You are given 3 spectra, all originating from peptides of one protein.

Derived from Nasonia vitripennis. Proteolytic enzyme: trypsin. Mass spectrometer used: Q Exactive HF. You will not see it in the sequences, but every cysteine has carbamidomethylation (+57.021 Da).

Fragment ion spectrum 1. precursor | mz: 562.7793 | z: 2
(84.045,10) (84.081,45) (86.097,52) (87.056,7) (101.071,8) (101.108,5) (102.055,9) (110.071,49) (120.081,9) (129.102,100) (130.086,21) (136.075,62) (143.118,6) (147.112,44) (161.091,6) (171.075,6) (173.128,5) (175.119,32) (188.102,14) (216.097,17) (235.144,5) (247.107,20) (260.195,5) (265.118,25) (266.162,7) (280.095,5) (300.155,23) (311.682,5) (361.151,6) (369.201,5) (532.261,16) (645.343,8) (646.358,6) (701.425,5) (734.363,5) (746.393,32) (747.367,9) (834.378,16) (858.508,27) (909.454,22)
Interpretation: NTYTLYHGR [0.99]
Ion assignments:
(84.045,10)(?) (84.081,45)(?) (86.097,52)(L/I immonium) (87.056,7)(a(1)+) (101.071,8)(?) (101.108,5)(?) (102.055,9)(?) (110.071,49)(H immonium) (120.081,9)(?) (129.102,100)(?) (130.086,21)(?) (136.075,62)(Y immonium) (143.118,6)(?) (147.112,44)(?) (161.091,6)(?) (171.075,6)(?) (173.128,5)(?) (175.119,32)(y(1)+) (188.102,14)(a(2)+) (216.097,17)(b(2)+) (235.144,5)(?) (247.107,20)(TY-H2O internal) (260.195,5)(?) (265.118,25)(TY internal) (266.162,7)(?) (280.095,5)(?) (300.155,23)(?) (311.682,5)(?) (361.151,6)(b(3)-H2O+) (369.201,5)(y(3)+) (532.261,16)(y(4)+) (645.343,8)(y(5)+) (646.358,6)(?) (701.425,5)(?) (734.363,5)(?) (746.393,32)(y(6)+) (747.367,9)(?) (834.378,16)(?) (858.508,27)(?) (909.454,22)(y(7)+)

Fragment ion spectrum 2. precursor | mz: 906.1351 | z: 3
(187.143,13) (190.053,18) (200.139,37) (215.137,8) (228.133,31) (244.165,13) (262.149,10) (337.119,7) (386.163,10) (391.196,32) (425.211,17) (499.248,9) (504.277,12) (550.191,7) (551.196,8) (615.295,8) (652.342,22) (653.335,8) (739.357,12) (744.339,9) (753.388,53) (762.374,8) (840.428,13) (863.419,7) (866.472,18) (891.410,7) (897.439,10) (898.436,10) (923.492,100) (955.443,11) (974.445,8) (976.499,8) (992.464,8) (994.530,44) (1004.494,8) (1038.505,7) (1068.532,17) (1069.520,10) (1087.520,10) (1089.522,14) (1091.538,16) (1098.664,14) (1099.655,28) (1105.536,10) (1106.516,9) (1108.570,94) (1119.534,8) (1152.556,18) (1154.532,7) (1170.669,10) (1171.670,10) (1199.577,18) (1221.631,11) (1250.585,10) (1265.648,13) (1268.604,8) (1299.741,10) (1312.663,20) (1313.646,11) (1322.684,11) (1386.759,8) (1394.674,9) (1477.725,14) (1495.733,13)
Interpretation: NLYLFKEDELETINAGLTNIYSR [0.99]
Ion assignments:
(187.143,13)(TI-CO internal) (190.053,18)(?) (200.139,37)(a(2)+) (215.137,8)(TI internal) (228.133,31)(b(2)+) (244.165,13)(?) (262.149,10)(y(2)+) (337.119,7)(?) (386.163,10)(?) (391.196,32)(b(3)+) (425.211,17)(y(3)+) (499.248,9)(?) (504.277,12)(b(4)+) (550.191,7)(?) (551.196,8)(?) (615.295,8)(?) (652.342,22)(y(5)+) (653.335,8)(y(12)-NH3++) (739.357,12)(b(12)-H2O++) (744.339,9)(?) (753.388,53)(y(6)+) (762.374,8)(?) (840.428,13)(?) (863.419,7)(?) (866.472,18)(y(7)+) (891.410,7)(?) (897.439,10)(b(15)++) (898.436,10)(?) (923.492,100)(y(8)+) (955.443,11)(?) (974.445,8)(?) (976.499,8)(?) (992.464,8)(?) (994.530,44)(y(9)+) (1004.494,8)(?) (1038.505,7)(?) (1068.532,17)(?) (1069.520,10)(?) (1087.520,10)(?) (1089.522,14)(?) (1091.538,16)(y(10)-NH3+) (1098.664,14)(?) (1099.655,28)(?) (1105.536,10)(?) (1106.516,9)(?) (1108.570,94)(y(10)+) (1119.534,8)(?) (1152.556,18)(b(9)+) (1154.532,7)(?) (1170.669,10)(?) (1171.670,10)(?) (1199.577,18)(?) (1221.631,11)(?) (1250.585,10)(?) (1265.648,13)(b(10)+) (1268.604,8)(?) (1299.741,10)(?) (1312.663,20)(?) (1313.646,11)(?) (1322.684,11)(y(12)+) (1386.759,8)(?) (1394.674,9)(b(11)+) (1477.725,14)(b(12)-H2O+) (1495.733,13)(b(12)+)

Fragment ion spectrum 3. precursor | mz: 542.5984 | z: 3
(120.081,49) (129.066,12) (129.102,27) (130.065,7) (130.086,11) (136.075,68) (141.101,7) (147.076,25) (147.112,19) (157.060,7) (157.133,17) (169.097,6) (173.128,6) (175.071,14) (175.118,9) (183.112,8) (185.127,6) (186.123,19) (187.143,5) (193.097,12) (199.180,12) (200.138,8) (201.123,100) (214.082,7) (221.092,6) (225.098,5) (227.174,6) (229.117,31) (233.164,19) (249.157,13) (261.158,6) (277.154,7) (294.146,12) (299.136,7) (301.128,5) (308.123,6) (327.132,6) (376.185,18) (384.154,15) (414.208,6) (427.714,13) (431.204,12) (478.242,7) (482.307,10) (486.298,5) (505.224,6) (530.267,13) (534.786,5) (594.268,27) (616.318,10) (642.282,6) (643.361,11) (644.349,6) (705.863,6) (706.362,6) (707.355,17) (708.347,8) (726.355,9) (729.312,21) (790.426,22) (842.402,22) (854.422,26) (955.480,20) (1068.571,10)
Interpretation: SSGYYLLLSHENDK [0.99]
Ion assignments:
(120.081,49)(?) (129.066,12)(?) (129.102,27)(y(1)-H2O+) (130.065,7)(?) (130.086,11)(y(1)-NH3+) (136.075,68)(Y immonium) (141.101,7)(?) (147.076,25)(a(2)+) (147.112,19)(y(1)+) (157.060,7)(b(2)-H2O+) (157.133,17)(?) (169.097,6)(?) (173.128,6)(?) (175.071,14)(b(2)+) (175.118,9)(?) (183.112,8)(?) (185.127,6)(?) (186.123,19)(?) (187.143,5)(?) (193.097,12)(?) (199.180,12)(?) (200.138,8)(?) (201.123,100)(?) (214.082,7)(b(3)-H2O+) (221.092,6)(?) (225.098,5)(?) (227.174,6)(?) (229.117,31)(?) (233.164,19)(?) (249.157,13)(?) (261.158,6)(?) (277.154,7)(?) (294.146,12)(?) (299.136,7)(?) (301.128,5)(?) (308.123,6)(SGY internal) (327.132,6)(?) (376.185,18)(y(3)+) (384.154,15)(GYY internal) (414.208,6)(?) (427.714,13)(?) (431.204,12)(?) (478.242,7)(y(8)++) (482.307,10)(?) (486.298,5)(?) (505.224,6)(y(4)+) (530.267,13)(?) (534.786,5)(y(9)++) (594.268,27)(?) (616.318,10)(y(10)++) (642.282,6)(y(5)+) (643.361,11)(?) (644.349,6)(?) (705.863,6)(?) (706.362,6)(?) (707.355,17)(?) (708.347,8)(?) (726.355,9)(y(12)++) (729.312,21)(y(6)+) (790.426,22)(?) (842.402,22)(y(7)+) (854.422,26)(?) (955.480,20)(y(8)+) (1068.571,10)(y(9)+)
Another precursor seems to contribute: DIFIYHM[Oxidation]K, 2+, precursor 541.77. Ions: 229.117 = b(2)+, 294.146 = y(2)+, 431.204 = y(3)+, 594.268 = y(4)+, 707.355 = y(5)+, 854.422 = y(6)+

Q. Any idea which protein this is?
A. C-type lectin domain-containing protein (A0A7M7QLH5).

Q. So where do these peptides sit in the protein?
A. NTYTLYHGR (184-192), SSGYYLLLSHENDK (536-549), NLYLFKEDELETINAGLTNIYSR (686-708).

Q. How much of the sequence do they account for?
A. 46 of its 836 residues (6%).